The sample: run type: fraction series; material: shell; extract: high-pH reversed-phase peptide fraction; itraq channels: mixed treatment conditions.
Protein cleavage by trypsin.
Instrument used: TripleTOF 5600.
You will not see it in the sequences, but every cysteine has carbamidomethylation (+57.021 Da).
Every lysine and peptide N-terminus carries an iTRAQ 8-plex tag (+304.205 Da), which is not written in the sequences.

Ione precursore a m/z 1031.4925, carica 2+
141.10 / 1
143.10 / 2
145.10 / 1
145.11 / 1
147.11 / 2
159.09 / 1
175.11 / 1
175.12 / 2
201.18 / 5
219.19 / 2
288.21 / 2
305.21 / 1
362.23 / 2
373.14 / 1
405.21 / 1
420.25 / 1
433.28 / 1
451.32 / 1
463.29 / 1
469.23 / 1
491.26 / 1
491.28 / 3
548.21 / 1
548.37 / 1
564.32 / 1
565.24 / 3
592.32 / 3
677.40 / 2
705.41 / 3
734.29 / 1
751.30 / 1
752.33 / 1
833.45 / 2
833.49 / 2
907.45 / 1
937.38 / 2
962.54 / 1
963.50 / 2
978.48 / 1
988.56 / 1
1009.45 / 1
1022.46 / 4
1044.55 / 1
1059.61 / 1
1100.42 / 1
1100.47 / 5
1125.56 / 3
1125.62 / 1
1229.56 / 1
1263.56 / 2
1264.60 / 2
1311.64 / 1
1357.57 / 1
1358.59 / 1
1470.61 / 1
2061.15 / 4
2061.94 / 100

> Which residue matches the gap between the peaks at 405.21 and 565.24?
Peak-to-peak difference 160.03; matches cysteine (C) with carbamidomethylation, residue mass 160.03.

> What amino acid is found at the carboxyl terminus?
R, that is, arginine.

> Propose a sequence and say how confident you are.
{"GETLQEYWWCTER": "confident, 99%"}

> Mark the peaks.
159.09 (W immonium), 305.21 (whole tag), 362.23 (b1+), 405.21 (y3+), 491.28 (b2+), 548.21 (y4-NH3+), 564.32 (a3+), 565.24 (y4+), 592.32 (b3+), 705.41 (b4+), 734.29 (y5-NH3+), 833.45 (b5+), 937.38 (y6+), 1022.46 (precursor-H2O++), 1100.47 (y7+), 1125.56 (b7+), 1311.64 (b8+), 1357.57 (y9+), 2061.94 (precursor+)